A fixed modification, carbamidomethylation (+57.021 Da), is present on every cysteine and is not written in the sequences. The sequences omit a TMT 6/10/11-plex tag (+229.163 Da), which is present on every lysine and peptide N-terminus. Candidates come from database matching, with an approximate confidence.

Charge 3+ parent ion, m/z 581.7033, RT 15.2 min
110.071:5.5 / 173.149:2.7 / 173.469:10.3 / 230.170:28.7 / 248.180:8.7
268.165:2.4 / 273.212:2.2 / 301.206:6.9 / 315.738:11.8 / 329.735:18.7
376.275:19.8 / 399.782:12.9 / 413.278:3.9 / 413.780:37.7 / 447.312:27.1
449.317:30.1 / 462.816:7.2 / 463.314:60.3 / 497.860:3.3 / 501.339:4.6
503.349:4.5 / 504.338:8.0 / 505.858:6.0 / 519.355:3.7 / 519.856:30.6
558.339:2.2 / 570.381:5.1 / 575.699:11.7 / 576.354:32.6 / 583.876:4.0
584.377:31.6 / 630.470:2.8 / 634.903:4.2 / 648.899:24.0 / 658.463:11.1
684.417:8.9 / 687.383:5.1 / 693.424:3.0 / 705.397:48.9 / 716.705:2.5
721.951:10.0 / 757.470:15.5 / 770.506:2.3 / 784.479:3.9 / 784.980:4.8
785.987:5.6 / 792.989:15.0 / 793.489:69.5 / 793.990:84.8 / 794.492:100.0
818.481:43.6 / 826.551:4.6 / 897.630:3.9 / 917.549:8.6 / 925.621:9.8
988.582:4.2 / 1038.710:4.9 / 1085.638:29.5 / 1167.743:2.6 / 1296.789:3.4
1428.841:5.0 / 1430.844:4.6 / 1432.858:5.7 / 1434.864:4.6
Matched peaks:
376.275: y1 +K
447.312: y2 +A
576.354: y3 +E
705.397: y4 +E
818.481: y5 +I
917.549: y6 +V
988.582: y7 +A
1085.638: y8 +P
721.951: y9^2+ +K
301.206: b1 +A
658.463: b2 +K
329.735: b2^2+
826.551: b4 +PA
413.780: b4^2+
925.621: b5 +V
463.314: b5^2+
1038.710: b6 +I
519.856: b6^2+
1167.743: b7 +E
584.377: b7^2+
1296.789: b8 +E
648.899: b8^2+
684.417: b9^2+ +A
558.339: y3-H2O
687.383: y4-H2O
273.212: a1
630.470: a2
897.630: a5
575.699: parent-H2O^3+
268.165: internal PAV
230.170: cleaved tag
Interpretation: AKPAVIEEAK (confidence 0.99)
Monoisotopic mass: 1742.0911 Da | Mass error: -1.7 ppm | Share of listed intensity explained: 54% | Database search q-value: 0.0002 | Species: Chaetomium thermophilum | Neutral mass: 1742.088 Da | Residues the ladder does not order: none

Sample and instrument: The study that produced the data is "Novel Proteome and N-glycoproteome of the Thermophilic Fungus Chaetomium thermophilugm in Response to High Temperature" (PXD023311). This sample is of Thermochaetoides thermophila origin. Sample conditions: strain: CGMCC 3.17990; material: mycelium; medium: CCM medium; time: 3 days growth; temperature: 30, 50 and 55 °C mixed in one TMT set; fraction: 3. The digesting enzyme was trypsin. Spectra were recorded on Q Exactive Plus using HCD fragmentation.